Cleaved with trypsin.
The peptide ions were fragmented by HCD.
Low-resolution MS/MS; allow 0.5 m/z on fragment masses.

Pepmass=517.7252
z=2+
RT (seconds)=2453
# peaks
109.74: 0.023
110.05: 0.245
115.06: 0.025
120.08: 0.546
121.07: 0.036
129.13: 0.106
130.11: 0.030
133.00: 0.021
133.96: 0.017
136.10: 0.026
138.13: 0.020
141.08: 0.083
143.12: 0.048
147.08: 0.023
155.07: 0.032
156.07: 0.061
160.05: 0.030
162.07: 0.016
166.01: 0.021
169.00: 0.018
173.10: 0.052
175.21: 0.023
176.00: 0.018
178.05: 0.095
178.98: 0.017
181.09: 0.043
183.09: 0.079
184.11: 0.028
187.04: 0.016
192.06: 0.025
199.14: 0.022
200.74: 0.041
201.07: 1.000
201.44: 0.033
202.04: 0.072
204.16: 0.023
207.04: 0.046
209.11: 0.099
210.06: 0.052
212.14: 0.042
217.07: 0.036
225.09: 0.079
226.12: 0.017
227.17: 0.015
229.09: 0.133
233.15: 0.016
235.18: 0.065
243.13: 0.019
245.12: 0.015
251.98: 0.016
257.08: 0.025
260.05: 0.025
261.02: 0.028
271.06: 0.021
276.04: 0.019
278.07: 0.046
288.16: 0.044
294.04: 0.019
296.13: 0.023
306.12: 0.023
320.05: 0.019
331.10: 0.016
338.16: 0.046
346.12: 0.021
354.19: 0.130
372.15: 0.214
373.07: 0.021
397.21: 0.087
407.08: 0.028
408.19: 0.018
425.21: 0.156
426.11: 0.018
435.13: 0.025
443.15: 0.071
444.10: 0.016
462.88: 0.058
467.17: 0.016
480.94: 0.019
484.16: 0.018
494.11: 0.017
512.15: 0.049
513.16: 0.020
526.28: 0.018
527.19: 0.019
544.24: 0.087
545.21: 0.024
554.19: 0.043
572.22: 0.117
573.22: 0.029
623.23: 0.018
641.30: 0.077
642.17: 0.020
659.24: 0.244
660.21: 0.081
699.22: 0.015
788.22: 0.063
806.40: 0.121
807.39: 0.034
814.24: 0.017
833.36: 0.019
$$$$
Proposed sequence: DLFSEAHSE - very strong
Modified residues: none | Elemental formula: C44H63N11O18 | Precursor mass error: +0.6 ppm | Matched intensity: 56% | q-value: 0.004 | Peptide ends: one end was not made by the enzyme
Identified fragments:
110.05 → H immonium
120.08 → F immonium
201.07 → a(2)
217.07 → y(2)-H2O
229.09 → b(2)
235.18 → y(2)
354.19 → y(3)-H2O
372.15 → y(3)
373.07 → y(3) iso1
425.21 → y(4)-H2O
426.11 → y(4)-H2O iso1
443.15 → y(4)
444.10 → y(4) iso1
554.19 → y(5)-H2O
572.22 → y(5)
573.22 → y(5) iso1
641.30 → y(6)-H2O
642.17 → y(6)-H2O iso1
659.24 → y(6)
660.21 → y(6) iso1
806.40 → y(7)
807.39 → y(7) iso1